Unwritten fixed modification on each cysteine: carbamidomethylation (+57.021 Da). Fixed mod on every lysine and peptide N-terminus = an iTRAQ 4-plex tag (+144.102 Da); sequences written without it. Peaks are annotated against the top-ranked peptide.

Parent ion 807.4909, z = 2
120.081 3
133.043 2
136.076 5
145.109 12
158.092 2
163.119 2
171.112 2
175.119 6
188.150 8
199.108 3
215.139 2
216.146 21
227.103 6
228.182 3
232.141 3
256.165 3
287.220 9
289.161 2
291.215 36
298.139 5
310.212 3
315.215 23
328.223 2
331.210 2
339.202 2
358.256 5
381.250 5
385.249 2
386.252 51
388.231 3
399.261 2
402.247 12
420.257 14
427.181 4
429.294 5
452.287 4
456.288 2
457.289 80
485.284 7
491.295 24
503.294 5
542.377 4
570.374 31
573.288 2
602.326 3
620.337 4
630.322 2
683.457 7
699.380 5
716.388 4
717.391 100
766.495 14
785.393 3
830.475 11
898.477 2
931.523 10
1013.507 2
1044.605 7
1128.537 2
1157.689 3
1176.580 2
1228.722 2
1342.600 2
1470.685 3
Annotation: y1 at 291.22, y2 at 420.26, y3 at 491.30, y4 at 620.34, y5 at 717.39, y6 at 830.48, y7 at 931.52, y8 at 1044.61, y9 at 1157.69, y10 at 1228.72, b1 at 216.15, b2 at 315.22, b3 at 386.25, b4 at 457.29, b5 at 570.37, b6 at 683.46, y2-H2O at 402.25, y4-H2O at 602.33, y5-H2O at 699.38, b7-H2O at 766.50, a1 at 188.15, a2 at 287.22, a3 at 358.26, a4 at 429.29, a5 at 542.38, int(VA) at 171.11, int(PE-CO) at 199.11, int(LT) at 215.14, int(PE) at 227.10, int(AAL) at 256.17, int(PEA) at 298.14, int(LLT-H2O) at 310.21, int(LLT) at 328.22, int(ALLT) at 399.26, int(PEAE) at 427.18, intact tag at 145.11
Plausible peptides: {"AVAALLTIPEAEK": "99%"}
Precursor mass error: +1.8 ppm | Explained intensity: 86% | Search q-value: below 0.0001 | Taxon: Mus musculus

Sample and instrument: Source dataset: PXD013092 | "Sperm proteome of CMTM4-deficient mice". The sample was obtained from Mus musculus. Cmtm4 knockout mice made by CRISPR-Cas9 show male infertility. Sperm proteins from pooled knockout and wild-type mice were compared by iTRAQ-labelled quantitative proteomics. The sample: material: sperm; itraq mix: Cmtm4 knockout and wild type. Proteolysis: trypsin. The instrument was Q Exactive.